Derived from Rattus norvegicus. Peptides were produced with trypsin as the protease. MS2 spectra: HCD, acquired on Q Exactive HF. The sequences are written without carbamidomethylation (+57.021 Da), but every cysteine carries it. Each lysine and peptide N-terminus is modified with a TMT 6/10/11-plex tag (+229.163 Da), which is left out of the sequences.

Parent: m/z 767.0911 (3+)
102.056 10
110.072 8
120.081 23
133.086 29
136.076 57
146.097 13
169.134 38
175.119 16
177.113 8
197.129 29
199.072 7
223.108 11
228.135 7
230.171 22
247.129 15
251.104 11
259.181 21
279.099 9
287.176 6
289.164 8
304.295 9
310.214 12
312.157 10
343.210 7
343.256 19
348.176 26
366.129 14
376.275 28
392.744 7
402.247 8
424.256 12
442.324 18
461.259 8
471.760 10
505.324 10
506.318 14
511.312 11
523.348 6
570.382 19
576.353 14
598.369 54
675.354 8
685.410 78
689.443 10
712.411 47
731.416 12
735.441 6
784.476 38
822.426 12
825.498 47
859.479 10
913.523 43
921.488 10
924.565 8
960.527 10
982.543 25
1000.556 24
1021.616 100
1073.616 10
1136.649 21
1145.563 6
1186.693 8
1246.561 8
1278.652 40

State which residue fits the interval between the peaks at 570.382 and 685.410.
The gap equals 115.028 and corresponds to aspartate (D), which has a residue mass of 115.027.

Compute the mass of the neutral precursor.
Taking the proton mass 1.00728 off the m/z and then multiplying by 3 gives 2298.251 Da.

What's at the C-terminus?
Arginine [R].

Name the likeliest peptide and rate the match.
LVQDVESYDPVLNPVLNR (confident, 99%)

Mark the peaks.
Imm-E 102.056; Imm-Y 136.076; internal PV-CO 169.134; y1 175.119; internal PV 197.129; internal SY-CO 223.108; internal VQ 228.135; whole tag 230.171; internal SY 251.104; internal YD 279.099; y2 289.164; internal PVL 310.214; internal DPV 312.157; b1 343.256; internal SYD 366.129; y3 402.247; internal PVLN 424.256; b2 442.324; y9^2+ 511.312; b3 570.382; y5 598.369; b4 685.410; y6 712.411; b5 784.476; y7 825.498; b6 913.523; y8 924.565; b7-H2O 982.543; b7 1000.556; y9 1021.616; y10 1136.649; b9 1278.652

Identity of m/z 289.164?
What appears at m/z 289.164 is y2, namely the last 2 residues (NR), charge 1+.